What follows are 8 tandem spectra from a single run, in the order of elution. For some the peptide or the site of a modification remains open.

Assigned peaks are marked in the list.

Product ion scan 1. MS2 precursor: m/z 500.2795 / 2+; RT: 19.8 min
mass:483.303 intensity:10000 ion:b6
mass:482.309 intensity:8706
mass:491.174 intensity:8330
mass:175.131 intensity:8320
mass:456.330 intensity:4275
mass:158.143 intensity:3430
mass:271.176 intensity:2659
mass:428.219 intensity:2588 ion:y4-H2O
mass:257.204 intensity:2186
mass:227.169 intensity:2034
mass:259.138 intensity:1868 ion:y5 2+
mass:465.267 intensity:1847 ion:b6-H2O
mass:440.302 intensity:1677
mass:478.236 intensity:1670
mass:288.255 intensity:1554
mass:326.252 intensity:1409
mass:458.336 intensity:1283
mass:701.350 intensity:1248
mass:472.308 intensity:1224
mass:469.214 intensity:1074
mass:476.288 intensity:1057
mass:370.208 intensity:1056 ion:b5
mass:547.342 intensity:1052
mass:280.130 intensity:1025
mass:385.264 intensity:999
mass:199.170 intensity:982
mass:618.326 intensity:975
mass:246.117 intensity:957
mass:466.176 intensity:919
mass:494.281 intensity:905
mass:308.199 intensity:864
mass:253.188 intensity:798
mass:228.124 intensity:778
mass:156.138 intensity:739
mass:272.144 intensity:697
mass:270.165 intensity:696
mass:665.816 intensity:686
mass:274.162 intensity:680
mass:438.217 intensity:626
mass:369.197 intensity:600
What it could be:
1. GAVAALAEAAR [low]
Precursor neutral mass: 998.544 Da

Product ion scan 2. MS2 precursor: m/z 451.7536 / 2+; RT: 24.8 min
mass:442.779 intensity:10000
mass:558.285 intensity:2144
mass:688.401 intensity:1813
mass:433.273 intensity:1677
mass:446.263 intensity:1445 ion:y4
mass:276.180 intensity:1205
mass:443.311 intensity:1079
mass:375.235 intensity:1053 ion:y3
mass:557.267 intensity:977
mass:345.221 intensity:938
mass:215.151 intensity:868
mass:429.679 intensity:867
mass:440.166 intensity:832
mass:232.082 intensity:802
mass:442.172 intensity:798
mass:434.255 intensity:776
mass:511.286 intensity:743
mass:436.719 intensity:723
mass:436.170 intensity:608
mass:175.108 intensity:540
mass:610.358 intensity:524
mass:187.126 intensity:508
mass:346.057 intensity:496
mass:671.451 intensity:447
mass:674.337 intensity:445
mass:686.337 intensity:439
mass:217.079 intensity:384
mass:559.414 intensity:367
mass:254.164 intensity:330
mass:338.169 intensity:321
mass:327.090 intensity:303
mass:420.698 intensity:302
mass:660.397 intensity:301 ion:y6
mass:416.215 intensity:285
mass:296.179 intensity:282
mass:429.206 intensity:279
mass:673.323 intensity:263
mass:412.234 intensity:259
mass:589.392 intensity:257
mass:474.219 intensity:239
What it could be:
1. QNTLAVTR [fairly high]
Theoretical neutral mass: 901.4981 Da
Precursor error: -6.1 ppm
Protein match: Uncharacterized protein (AB1Y20_003209, A0AB34JDS3)
Location: 334-341
Taxon: Prymnesium parvum
Precursor neutral mass: 901.493 Da
Stretches of unproven order: Q1-N2, T3-L4, V6-R8

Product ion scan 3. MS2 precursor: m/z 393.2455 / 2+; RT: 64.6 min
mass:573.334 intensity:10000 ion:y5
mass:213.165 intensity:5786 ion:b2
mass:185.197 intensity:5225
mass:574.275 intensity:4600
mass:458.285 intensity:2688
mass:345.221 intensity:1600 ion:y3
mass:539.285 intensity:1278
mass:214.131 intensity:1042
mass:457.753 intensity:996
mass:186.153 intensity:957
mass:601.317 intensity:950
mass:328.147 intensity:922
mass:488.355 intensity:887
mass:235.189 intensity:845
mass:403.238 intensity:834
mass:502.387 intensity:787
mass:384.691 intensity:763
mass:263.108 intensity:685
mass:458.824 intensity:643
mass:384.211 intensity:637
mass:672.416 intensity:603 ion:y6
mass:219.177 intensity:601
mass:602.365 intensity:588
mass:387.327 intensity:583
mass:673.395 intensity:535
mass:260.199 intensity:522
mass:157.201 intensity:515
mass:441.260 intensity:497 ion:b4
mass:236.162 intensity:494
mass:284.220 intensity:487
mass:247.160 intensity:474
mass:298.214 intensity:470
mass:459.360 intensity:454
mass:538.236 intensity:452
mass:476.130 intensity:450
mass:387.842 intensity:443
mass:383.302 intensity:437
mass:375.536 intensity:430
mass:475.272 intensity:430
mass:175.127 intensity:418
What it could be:
1. LVDLGIR [low]
Precursor neutral mass: 784.476 Da

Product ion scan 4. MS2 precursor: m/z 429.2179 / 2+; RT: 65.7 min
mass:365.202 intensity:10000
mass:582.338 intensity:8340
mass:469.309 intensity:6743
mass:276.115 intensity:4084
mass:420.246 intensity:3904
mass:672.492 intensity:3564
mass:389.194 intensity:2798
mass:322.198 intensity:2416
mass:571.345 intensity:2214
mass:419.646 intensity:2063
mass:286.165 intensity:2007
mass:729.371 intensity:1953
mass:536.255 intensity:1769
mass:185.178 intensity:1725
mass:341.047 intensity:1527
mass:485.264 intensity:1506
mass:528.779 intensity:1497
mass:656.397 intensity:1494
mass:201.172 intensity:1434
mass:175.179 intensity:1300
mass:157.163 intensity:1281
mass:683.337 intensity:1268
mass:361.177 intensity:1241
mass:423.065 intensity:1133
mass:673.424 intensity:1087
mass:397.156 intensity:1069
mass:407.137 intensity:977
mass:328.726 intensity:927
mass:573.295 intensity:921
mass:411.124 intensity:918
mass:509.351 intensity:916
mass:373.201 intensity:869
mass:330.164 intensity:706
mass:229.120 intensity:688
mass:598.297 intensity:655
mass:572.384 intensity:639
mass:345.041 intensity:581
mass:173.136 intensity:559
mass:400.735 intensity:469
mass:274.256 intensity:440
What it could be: not identified
Precursor neutral mass: 856.421 Da

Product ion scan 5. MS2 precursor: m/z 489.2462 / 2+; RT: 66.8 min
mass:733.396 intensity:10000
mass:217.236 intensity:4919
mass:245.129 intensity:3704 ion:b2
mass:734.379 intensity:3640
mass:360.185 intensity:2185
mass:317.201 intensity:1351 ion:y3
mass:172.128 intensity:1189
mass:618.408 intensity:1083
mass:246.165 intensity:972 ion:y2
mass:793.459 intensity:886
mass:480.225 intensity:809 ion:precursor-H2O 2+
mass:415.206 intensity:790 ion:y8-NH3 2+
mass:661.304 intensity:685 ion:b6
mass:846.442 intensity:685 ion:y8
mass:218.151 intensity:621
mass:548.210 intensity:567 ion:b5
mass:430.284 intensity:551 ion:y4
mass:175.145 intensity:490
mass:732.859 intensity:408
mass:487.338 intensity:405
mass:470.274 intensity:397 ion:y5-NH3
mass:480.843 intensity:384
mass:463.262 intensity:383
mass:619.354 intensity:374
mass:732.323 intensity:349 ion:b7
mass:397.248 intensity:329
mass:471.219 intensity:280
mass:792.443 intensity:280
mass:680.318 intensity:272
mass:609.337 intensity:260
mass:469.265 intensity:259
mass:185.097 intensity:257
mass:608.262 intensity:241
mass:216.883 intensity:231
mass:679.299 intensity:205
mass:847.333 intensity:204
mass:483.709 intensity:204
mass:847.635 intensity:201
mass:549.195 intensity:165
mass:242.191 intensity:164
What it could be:
1. MIDMGLAAR [high]
Theoretical neutral mass: 976.4834 Da
Precursor error: -5.7 ppm
Protein match: cGMP-dependent protein kinase (AB1Y20_012674, A0AB34ILH4)
Location: 869-877
Taxon: Prymnesium parvum
Precursor neutral mass: 976.478 Da
Stretches of unproven order: D3-G5, A8-R9

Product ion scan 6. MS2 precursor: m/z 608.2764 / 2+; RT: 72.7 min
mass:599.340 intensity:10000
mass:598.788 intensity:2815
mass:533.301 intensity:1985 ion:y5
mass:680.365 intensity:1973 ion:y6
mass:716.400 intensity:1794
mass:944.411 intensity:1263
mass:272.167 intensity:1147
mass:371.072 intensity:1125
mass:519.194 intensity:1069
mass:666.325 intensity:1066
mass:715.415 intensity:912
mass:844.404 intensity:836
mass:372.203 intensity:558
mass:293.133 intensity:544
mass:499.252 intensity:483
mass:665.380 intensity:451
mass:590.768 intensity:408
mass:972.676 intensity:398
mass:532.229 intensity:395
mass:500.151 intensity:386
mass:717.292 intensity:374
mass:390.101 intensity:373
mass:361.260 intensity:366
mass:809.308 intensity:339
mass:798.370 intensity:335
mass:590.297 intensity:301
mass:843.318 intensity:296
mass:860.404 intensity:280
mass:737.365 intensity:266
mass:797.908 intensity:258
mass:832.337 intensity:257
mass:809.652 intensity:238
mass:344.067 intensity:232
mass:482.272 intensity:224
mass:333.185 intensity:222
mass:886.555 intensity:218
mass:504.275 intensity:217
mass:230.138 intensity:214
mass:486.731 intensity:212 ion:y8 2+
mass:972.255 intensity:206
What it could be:
1. QDYEFGDLTK [fairly high]
Theoretical neutral mass: 1214.5455 Da
Precursor error: -6.0 ppm
Protein match: Uncharacterized protein (AB1Y20_017742, A0AB34JML9)
Location: 241-250
Taxon: Prymnesium parvum
Precursor neutral mass: 1214.538 Da
Stretches of unproven order: Q1-D2, Y3-E4, G6-K10

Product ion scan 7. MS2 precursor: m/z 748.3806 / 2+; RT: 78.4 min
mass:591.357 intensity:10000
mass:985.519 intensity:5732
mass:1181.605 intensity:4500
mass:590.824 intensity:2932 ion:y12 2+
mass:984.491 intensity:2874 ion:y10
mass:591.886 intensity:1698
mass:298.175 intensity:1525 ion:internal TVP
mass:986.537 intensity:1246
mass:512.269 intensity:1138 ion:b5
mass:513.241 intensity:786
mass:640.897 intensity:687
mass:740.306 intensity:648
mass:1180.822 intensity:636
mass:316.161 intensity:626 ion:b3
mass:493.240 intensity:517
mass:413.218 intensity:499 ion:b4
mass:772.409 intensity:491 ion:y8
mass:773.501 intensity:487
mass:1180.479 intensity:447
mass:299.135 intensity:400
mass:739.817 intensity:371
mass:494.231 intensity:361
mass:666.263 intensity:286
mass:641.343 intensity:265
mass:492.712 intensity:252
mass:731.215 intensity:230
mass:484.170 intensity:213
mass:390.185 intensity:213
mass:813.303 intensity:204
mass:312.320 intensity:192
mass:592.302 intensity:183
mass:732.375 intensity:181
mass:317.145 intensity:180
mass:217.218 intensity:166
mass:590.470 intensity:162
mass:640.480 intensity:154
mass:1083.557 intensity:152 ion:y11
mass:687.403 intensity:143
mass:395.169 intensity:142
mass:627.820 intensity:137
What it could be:
1. DTVPVPDPDGLSGVK [fairly high]
Theoretical neutral mass: 1494.7566 Da
Precursor error: -6.6 ppm
Protein match: Thioredoxin domain-containing protein (AB1Y20_000819, A0AB34K6I6)
Location: 262-276
Taxon: Prymnesium parvum
Precursor neutral mass: 1494.747 Da
Stretches of unproven order: D1-V3, P6-D7, P8-K15

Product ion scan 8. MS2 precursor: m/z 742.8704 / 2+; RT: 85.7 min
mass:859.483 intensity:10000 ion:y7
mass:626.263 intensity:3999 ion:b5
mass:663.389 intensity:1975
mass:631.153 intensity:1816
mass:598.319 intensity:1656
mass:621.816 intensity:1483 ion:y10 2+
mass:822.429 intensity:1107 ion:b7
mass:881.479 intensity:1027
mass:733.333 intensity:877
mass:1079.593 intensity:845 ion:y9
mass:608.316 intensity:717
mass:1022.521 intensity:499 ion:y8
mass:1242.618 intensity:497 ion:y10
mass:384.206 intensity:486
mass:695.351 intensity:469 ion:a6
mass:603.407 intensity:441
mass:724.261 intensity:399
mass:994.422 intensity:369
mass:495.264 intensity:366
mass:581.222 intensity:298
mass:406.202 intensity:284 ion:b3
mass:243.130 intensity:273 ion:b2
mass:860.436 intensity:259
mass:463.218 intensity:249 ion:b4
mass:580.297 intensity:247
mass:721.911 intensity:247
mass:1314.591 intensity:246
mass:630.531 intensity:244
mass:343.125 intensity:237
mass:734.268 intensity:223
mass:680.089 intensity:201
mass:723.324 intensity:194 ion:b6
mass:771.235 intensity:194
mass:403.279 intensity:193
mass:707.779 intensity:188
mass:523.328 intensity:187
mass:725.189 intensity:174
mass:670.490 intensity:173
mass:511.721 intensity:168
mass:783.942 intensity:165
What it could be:
1. LEYGYPVPYVER [high]
Theoretical neutral mass: 1483.7347 Da
Precursor error: -5.7 ppm
Protein match: NAD-dependent epimerase/dehydratase domain-containing protein (AB1Y20_001196, A0AB34K807)
Location: 865-876
Taxon: Prymnesium parvum
Precursor neutral mass: 1483.726 Da
Stretches of unproven order: L1-E2, P8-R12

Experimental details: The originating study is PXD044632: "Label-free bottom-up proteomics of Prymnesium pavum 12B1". The sample under study is from Prymnesium parvum. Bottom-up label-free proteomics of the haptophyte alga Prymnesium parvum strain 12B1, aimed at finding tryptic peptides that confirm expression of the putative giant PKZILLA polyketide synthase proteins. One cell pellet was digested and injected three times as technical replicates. The sample: strain: 12B1; material: lyophilized cell pellet; extract: tryptic peptides (urea/SDS lysate). The peptides come from proteins digested with trypsin. Acquired on Orbitrap Fusion with CID.